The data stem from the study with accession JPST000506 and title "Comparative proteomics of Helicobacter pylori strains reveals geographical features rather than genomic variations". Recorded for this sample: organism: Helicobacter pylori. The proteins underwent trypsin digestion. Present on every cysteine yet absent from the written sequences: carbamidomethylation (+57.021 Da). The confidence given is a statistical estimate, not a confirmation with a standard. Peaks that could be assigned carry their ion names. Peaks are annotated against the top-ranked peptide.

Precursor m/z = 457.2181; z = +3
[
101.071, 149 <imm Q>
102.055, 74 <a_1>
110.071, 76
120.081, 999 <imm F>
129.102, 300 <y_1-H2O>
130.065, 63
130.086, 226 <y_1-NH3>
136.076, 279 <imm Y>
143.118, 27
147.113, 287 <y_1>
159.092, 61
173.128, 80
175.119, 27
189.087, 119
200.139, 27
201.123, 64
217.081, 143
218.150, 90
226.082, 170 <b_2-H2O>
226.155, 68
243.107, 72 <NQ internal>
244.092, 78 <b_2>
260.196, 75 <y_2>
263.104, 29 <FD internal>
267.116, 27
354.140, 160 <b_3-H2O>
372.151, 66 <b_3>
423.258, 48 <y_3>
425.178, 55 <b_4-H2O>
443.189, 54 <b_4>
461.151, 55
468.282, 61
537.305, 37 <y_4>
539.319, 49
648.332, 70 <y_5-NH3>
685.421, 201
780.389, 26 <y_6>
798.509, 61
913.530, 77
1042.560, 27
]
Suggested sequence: ENQAFDQNYLK (99%)
Mods: none | Chemical formula: C60H88N16O21 | Theoretical neutral mass: 1368.6310 Da | Precursor error: +1.1 ppm | Intensity explained: 70% | From protein: Leucine--tRNA ligase (leuS, P56457) | Location: 506-516